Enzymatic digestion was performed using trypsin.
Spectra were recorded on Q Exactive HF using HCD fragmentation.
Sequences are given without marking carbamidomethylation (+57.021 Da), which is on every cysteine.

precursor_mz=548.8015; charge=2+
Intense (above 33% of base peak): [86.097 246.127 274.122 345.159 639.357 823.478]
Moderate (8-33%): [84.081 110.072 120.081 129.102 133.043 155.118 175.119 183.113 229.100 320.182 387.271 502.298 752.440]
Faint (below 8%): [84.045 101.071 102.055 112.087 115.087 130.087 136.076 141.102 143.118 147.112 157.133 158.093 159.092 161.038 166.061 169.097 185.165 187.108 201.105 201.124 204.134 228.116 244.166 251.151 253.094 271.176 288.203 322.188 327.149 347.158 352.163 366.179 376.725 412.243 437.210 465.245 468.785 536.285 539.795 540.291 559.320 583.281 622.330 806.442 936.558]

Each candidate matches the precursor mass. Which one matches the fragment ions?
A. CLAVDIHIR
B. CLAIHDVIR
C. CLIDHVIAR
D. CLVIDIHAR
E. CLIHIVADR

Answer: B

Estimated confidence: 0.99
Fragment assignments: 175.119 = y1 +R, 288.203 = y2 +I, 387.271 = y3 +V, 502.298 = y4 +D, 639.357 = y5 +H, 320.182 = y5^2, 752.440 = y6 +I, 376.725 = y6^2, 823.478 = y7 +A, 412.243 = y7^2, 936.558 = y8 +L, 468.785 = y8^2, 274.122 = b2 +CL, 345.159 = b3 +A, 158.093 = y1-NH3, 271.176 = y2-NH3, 622.330 = y5-NH3, 327.149 = b3-H2O, 133.043 = a1, 246.127 = a2, 539.795 = precursor-H2O^2, 540.291 = precursor-NH3^2, 251.151 = IH internal, 253.094 = HD internal, 322.188 = AIH internal, 352.163 = HDV internal, 366.179 = IHD internal, 465.245 = IHDV internal, 86.097 = Imm-L/I, 110.072 = Imm-H, 112.087 = Imm-R-NH3